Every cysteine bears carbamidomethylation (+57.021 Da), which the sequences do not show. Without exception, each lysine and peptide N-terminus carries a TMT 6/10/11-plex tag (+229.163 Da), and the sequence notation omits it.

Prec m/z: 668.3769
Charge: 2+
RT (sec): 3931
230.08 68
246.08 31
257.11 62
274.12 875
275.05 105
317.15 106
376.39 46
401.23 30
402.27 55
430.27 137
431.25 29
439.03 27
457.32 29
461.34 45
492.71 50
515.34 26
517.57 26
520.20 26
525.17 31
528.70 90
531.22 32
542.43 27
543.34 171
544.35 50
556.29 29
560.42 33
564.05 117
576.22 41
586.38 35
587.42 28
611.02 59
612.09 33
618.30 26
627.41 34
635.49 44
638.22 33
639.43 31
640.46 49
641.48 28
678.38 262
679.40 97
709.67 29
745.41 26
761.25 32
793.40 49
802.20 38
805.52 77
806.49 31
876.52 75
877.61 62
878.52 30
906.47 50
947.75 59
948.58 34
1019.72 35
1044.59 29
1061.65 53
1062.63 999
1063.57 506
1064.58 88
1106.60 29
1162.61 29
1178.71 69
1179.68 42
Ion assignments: y2 +VR at 274.12 | y5 +AAD at 531.22 | y6 +F at 678.38 | y7 +D at 793.40 | y8 +L at 906.47 | b1 +S at 317.15 | b2 +I at 430.27 | b3 +L at 543.34 | b5 +DF at 805.52 | b6 +A at 876.52 | b8 +AD at 1062.63 | b4-H2O at 640.46 | b8-H2O at 1044.59 | a2 at 402.27 | a3 at 515.34 | b2 isotope at 431.25 | b3 isotope at 544.35 | y6 isotope at 679.40 | b5 isotope at 806.49 | b8 isotope at 1063.57
Likeliest peptide: SILDFAADVR (0.99)
Chemical formula: C57[13C]4H99N14[15N]O18
Theoretical neutral mass: 1334.7397 Da
Error: -0.3 ppm
Bond coverage: 7 of 9
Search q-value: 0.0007
Organism: Pelagomonas calceolata

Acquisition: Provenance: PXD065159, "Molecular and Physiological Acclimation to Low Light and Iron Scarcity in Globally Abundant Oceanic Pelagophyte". The sample is from Pelagomonas calceolata. Experimental condition: strain: CCMP1756; material: cells; medium: Aquil synthetic seawater; mixed conditions: iron replete, deplete and resupply at high and low light, day and night, plus pooled reference; fraction: 3. The protease used was trypsin. Fragmentation was carried out by CID, with LTQ Orbitrap Velos as the instrument. Fragment tolerance: 0.5 m/z.